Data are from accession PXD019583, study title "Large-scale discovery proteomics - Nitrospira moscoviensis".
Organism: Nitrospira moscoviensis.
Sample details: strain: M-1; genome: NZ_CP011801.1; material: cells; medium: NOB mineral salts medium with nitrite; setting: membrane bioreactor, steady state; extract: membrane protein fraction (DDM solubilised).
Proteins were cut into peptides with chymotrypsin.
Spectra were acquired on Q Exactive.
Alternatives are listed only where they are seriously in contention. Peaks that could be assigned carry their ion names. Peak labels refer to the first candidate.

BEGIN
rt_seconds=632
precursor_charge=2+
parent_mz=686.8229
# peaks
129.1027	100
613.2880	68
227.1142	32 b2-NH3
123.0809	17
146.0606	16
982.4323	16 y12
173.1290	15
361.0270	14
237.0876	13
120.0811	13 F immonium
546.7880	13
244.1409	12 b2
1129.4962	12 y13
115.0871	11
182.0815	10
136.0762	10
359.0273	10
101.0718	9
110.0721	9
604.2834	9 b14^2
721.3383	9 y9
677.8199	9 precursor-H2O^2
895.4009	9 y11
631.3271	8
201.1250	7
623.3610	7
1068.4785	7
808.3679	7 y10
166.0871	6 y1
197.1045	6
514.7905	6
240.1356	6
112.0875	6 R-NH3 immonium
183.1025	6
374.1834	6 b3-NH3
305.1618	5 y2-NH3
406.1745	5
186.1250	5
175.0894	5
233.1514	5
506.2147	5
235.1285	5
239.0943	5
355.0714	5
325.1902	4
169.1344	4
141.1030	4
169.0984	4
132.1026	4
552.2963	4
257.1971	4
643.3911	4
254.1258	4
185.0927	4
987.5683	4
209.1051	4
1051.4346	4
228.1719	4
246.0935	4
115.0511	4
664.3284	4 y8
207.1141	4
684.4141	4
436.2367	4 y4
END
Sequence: SRFSSSGGGGGGGRF
Confidence: confident
Molecular formula: C56H85N21O20; Bonds covered: 8 of 14; From protein: Keratin, type I cytoskeletal 9 (KRT9, P35527); Protein positions: 33-47; Protein's organism: Homo sapiens